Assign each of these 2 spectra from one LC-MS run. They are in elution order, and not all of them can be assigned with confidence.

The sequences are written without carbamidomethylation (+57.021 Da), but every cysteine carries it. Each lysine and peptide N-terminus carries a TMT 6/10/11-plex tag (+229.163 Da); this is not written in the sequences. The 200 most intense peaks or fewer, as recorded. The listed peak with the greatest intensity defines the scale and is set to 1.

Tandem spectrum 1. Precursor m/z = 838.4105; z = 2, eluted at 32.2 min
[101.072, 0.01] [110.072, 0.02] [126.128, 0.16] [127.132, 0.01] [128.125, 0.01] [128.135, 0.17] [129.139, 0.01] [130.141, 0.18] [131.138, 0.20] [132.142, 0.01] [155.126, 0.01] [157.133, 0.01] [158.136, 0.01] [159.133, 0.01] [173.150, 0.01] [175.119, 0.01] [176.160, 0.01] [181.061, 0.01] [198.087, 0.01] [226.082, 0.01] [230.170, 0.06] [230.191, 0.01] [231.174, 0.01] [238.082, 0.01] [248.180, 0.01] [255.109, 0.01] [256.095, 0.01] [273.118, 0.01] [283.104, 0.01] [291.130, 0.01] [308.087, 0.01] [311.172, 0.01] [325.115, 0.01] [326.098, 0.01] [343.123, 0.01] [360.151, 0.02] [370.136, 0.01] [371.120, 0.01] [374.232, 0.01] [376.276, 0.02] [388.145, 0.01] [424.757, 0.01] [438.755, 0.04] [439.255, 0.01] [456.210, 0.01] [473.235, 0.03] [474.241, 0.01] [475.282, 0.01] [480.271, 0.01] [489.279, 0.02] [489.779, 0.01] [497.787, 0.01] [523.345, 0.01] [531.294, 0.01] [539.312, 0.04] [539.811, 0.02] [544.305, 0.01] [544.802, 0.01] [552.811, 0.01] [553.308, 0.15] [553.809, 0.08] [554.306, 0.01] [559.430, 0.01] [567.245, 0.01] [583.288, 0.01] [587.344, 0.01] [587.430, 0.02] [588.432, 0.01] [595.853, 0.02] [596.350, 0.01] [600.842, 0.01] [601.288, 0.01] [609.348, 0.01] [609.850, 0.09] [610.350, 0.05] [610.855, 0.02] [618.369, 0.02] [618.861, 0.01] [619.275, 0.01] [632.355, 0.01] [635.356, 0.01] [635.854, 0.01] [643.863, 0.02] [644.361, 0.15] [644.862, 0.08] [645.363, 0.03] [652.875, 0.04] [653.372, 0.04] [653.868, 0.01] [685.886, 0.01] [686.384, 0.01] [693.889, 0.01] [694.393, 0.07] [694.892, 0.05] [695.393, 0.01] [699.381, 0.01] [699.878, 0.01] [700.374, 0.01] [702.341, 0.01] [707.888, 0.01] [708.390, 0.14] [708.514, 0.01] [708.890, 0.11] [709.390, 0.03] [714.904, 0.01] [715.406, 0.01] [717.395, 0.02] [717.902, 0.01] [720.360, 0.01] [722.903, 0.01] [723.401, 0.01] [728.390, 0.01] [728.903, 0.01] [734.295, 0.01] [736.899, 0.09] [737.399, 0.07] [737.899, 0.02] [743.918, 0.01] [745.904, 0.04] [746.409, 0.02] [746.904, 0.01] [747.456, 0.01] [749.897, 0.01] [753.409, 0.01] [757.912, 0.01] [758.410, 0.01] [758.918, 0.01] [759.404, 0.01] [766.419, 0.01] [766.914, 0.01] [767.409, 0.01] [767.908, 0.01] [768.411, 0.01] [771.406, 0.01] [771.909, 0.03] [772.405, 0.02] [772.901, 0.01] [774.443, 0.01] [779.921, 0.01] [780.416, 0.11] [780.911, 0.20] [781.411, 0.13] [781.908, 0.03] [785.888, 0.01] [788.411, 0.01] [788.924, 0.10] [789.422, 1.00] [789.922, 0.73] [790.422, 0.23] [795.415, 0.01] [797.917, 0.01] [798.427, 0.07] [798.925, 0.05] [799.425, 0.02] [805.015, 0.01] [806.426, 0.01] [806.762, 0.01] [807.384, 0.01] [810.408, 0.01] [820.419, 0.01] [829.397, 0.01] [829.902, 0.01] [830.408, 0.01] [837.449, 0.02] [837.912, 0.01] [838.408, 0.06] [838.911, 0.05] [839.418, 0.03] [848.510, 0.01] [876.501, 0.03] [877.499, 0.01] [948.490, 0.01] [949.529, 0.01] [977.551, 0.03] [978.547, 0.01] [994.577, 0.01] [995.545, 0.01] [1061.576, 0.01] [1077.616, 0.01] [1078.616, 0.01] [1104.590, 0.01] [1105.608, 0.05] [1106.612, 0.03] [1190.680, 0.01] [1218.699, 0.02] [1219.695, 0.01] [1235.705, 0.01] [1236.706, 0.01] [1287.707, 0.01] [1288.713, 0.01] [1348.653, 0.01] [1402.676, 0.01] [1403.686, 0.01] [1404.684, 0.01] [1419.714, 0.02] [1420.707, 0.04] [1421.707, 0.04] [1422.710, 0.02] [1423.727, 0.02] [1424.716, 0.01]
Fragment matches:
| m/z | ion |
|---|---|
| 291.130 | y3+ +QGS |
| 587.430 | b1+ +K |
| 747.456 | b2+ +C |
| 876.501 | b3+ +E |
| 977.551 | b4+ +T |
| 1105.608 | b5+ +Q |
| 553.308 | b5++ |
| 1218.699 | b6+ +L |
| 609.850 | b6++ |
| 785.888 | b9++ +S(ph)QG |
| 273.118 | y3-H2O+ |
| 360.151 | y4-H3PO4+ |
| 473.235 | y5-H3PO4+ |
| 702.341 | y7-H3PO4+ |
| 544.305 | b5-H2O++ |
| 600.842 | b6-H2O++ |
| 1287.707 | b7-H3PO4+ |
| 644.361 | b7-H3PO4++ |
| 708.390 | b8-H3PO4++ |
| 736.899 | b9-H3PO4++ |
| 559.430 | a1+ |
| 848.510 | a3+ |
| 1077.616 | a5+ |
| 789.422 | precursor-H3PO4++ |
| 829.902 | precursor-NH3++ |
| 838.408 | precursor++ |
| 101.072 | immonium Q |
| 230.170 | tag ion |
| 126.128 | reporter |
| 127.132 | reporter |
| 128.125 | reporter |
| 128.135 | reporter |
| 129.139 | reporter |
| 130.141 | reporter |
| 131.138 | reporter |
| 132.142 | reporter isotope |
| 231.174 | tag ion isotope |
| 474.241 | y5-H3PO4+ isotope |
| 544.802 | b5-H2O++ isotope |
| 553.809 | b5++ isotope |
| 554.306 | b5++ 2nd isotope |
| 588.432 | b1+ isotope |
| 610.350 | b6++ isotope |
| 610.855 | b6++ 2nd isotope |
| 644.862 | b7-H3PO4++ isotope |
| 645.363 | b7-H3PO4++ 2nd isotope |
| 708.890 | b8-H3PO4++ isotope |
| 709.390 | b8-H3PO4++ 2nd isotope |
| 737.399 | b9-H3PO4++ isotope |
| 737.899 | b9-H3PO4++ 2nd isotope |
| 789.922 | precursor-H3PO4++ isotope |
| 790.422 | precursor-H3PO4++ 2nd isotope |
| 830.408 | precursor-NH3++ isotope |
| 838.911 | precursor++ isotope |
| 839.418 | precursor++ 2nd isotope |
| 877.499 | b3+ isotope |
| 978.547 | b4+ isotope |
| 1078.616 | a5+ isotope |
| 1106.612 | b5+ isotope |
| 1219.695 | b6+ isotope |
| 1288.713 | b7-H3PO4+ isotope |
Best candidate: KCETQLS(ph)QGS
P(correct): 0.99

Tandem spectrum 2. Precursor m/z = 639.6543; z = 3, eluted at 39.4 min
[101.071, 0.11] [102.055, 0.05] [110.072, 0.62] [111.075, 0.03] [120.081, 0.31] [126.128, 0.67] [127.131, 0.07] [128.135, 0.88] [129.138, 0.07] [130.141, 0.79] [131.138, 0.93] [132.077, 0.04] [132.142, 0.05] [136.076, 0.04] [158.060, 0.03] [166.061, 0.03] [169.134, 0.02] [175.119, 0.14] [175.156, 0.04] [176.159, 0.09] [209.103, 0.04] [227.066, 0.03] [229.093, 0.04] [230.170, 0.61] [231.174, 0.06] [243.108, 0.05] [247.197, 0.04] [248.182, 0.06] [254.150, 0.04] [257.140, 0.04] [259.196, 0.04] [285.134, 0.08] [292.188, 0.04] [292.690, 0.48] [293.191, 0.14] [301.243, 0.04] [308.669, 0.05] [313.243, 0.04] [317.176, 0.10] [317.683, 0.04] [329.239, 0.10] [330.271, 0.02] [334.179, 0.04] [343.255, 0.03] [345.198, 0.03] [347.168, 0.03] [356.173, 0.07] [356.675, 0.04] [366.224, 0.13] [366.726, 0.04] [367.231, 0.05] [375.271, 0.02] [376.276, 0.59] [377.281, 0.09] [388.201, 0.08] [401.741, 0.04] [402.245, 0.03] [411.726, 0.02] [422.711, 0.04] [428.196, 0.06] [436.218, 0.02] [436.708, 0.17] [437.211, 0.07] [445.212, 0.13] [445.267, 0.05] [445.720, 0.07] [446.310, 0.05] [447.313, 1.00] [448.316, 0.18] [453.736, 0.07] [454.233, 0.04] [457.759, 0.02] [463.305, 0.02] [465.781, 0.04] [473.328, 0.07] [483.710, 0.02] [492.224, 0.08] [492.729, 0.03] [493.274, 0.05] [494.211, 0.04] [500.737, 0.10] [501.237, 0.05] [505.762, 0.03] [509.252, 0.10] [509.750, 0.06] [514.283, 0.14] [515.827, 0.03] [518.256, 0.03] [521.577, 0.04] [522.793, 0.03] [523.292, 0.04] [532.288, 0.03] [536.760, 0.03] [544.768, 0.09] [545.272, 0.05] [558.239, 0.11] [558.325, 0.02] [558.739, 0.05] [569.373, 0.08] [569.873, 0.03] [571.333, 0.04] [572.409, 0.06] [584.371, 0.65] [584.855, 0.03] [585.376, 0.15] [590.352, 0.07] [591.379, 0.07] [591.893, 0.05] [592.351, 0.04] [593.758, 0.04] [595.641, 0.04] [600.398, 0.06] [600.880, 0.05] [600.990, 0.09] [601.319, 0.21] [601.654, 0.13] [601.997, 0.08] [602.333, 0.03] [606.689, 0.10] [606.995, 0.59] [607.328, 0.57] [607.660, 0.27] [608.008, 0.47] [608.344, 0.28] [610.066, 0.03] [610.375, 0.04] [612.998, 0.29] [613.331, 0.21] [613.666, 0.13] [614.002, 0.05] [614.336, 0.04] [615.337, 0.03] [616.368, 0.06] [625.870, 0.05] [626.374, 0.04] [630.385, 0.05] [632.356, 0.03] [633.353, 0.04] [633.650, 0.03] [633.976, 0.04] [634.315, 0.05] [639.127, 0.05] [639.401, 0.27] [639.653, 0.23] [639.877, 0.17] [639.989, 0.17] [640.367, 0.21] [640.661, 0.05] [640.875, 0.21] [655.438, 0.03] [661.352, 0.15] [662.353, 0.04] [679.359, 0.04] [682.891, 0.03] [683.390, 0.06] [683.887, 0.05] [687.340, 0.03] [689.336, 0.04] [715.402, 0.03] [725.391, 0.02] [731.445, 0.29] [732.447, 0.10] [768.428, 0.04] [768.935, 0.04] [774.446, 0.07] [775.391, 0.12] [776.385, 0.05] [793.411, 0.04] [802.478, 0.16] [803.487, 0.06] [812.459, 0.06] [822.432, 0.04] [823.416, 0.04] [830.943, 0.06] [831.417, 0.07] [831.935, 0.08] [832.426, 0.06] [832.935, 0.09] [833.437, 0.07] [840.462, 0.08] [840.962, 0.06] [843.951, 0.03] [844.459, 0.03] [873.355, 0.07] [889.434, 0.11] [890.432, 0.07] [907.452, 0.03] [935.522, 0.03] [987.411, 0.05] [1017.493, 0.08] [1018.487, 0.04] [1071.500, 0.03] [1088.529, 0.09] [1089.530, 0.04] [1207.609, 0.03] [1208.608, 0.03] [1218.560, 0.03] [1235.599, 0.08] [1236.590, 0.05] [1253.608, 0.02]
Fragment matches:
| m/z | ion |
|---|---|
| 376.276 | y1+ +K |
| 447.313 | y2+ +A |
| 584.371 | y3+ +H |
| 292.690 | y3++ |
| 731.445 | y4+ +F |
| 366.224 | y4++ |
| 802.478 | y5+ +A |
| 401.741 | y5++ |
| 522.793 | y7++ +NQ |
| 987.411 | b6+ |
| 514.283 | b3-H3PO4+ |
| 661.352 | b4-H3PO4+ |
| 775.391 | b5-H3PO4+ |
| 889.434 | b6-H3PO4+ |
| 1017.493 | b7-H3PO4+ |
| 1088.529 | b8-H3PO4+ |
| 1235.599 | b9-H3PO4+ |
| 606.995 | precursor-H3PO4+++ |
| 633.650 | precursor-H2O+++ |
| 633.976 | precursor-NH3+++ |
| 639.653 | precursor+++ |
| 209.103 | internal HA |
| 229.093 | internal NN |
| 243.108 | internal NQ |
| 257.140 | internal FH-CO |
| 285.134 | internal FH |
| 356.173 | internal AFH |
| 101.071 | immonium Q |
| 110.072 | immonium H |
| 120.081 | immonium F |
| 230.170 | tag ion |
| 126.128 | reporter |
| 127.131 | reporter |
| 128.135 | reporter |
| 129.138 | reporter |
| 130.141 | reporter |
| 131.138 | reporter |
| 111.075 | immonium H isotope |
| 132.142 | reporter isotope |
| 231.174 | tag ion isotope |
| 293.191 | y3++ isotope |
| 366.726 | y4++ isotope |
| 377.281 | y1+ isotope |
| 402.245 | y5++ isotope |
| 448.316 | y2+ isotope |
| 523.292 | y7++ isotope |
| 585.376 | y3+ isotope |
| 607.328 | precursor-H3PO4+++ isotope |
| 607.660 | precursor-H3PO4+++ 2nd isotope |
| 634.315 | precursor-NH3+++ isotope |
| 639.989 | precursor+++ isotope |
| 662.353 | b4-H3PO4+ isotope |
| 732.447 | y4+ isotope |
| 803.487 | y5+ isotope |
| 890.432 | b6-H3PO4+ isotope |
| 1089.530 | b8-H3PO4+ isotope |
Best candidate: SQS(ph)FNNQAFHAK
P(correct): 0.80
Close rivals: S(ph)QSFNNQAFHAK (confidence 0.15)
The site of the modification is ambiguous.

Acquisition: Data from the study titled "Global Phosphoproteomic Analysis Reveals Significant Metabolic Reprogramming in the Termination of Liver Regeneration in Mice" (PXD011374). Organism(s): Mus musculus. Liver lysed in 8 M urea, reduced, alkylated and trypsin-digested. Peptides TMT-labelled and pooled, fractionated by high-pH reverse-phase HPLC into 12 fractions, IMAC phosphopeptide enrichment, then LC-MS/MS on a Q Exactive Plus. Recorded for this sample: material: liver; extract: phosphopeptides (IMAC enrichment). Proteins were digested with trypsin. Tandem mass spectra were obtained on Q Exactive Plus by means of HCD fragmentation.